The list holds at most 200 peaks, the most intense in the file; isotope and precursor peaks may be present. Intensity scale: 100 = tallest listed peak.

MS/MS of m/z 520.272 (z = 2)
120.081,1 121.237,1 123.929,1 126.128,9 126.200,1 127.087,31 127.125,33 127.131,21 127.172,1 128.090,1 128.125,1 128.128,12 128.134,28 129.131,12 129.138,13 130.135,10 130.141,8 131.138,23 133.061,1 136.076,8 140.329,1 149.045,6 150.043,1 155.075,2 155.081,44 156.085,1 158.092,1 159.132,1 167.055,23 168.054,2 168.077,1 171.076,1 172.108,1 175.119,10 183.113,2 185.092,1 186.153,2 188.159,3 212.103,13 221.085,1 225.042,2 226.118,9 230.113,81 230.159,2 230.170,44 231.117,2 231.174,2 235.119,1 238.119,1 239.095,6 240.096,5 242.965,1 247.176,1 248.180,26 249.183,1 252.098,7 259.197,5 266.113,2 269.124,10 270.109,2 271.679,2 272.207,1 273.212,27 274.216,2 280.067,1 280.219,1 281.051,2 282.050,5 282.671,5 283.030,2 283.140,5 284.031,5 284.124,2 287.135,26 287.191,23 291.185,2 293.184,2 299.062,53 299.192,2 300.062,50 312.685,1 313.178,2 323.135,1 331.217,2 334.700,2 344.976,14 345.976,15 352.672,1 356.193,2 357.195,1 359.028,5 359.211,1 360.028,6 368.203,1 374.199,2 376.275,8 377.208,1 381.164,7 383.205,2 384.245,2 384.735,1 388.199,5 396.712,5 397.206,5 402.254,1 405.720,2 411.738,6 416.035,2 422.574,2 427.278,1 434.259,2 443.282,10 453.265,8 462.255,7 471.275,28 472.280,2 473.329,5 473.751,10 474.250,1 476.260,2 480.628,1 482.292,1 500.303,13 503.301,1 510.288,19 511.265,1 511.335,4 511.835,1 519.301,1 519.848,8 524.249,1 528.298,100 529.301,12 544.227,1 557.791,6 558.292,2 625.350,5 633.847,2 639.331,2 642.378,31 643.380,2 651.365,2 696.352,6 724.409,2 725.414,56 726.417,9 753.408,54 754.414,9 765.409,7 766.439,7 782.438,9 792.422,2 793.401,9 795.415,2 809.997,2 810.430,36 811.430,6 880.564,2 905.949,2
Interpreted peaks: 133.06 is y2 +GG | 230.11 is y3 +P | 287.14 is y4 +G | 287.19 is b1 +[TMT6plex]-G | 384.25 is b2 +P | 471.28 is b3 +S | 528.30 is b4 +G | 625.35 is b5 +P | 753.41 is b6 +Q | 810.43 is b7 +G | 212.10 is y3-18 | 269.12 is y4-18 | 453.27 is b3-18 | 510.29 is b4-18 | 792.42 is b7-18 | 793.40 is b7-17 | 259.20 is a1 | 443.28 is a3 | 500.30 is a4 | 725.41 is a6 | 782.44 is a7 | 511.27 is precursor-18(2+) | 283.14 is int(GPQ) | 524.25 is int(PSGPQG) | 230.17 is whole tag | 126.13 is reporter | 127.13 is reporter | 127.13 is reporter | 128.13 is reporter | 128.13 is reporter | 128.13 is reporter | 129.13 is reporter | 129.14 is reporter | 130.14 is reporter | 130.14 is reporter | 131.14 is reporter | 231.12 is y3 iso1 | 231.17 is whole tag iso1 | 472.28 is b3 iso1 | 529.30 is b4 iso1 | 726.42 is a6 iso1 | 754.41 is b6 iso1 | 811.43 is b7 iso1
Hits: {"[TMT6plex]-GPSGPQGPGG": 0.99}
PTMs: a TMT 6/10/11-plex tag on the N-terminus
Chemical formula: C41[13C]4H71N12[15N]O15
Calculated mass: 1038.5297 Da
Share of listed intensity explained: 56%
Species: Homo sapiens
Order not fixed by the main ion series: none

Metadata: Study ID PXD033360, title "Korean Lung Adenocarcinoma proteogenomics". The sample is from Homo sapiens. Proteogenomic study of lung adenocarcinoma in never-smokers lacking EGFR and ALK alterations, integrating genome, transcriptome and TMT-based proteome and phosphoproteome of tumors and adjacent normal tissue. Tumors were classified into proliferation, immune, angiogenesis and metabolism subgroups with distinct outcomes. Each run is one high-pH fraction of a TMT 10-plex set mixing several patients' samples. The sample: material: lung tissue; clinical group: never-smoker lung adenocarcinoma without EGFR or ALK alteration; extract: tryptic peptides, high-pH reversed-phase fraction, global proteome; fraction: 21. Enzyme used for proteolysis: trypsin. These are HCD spectra acquired on Q Exactive.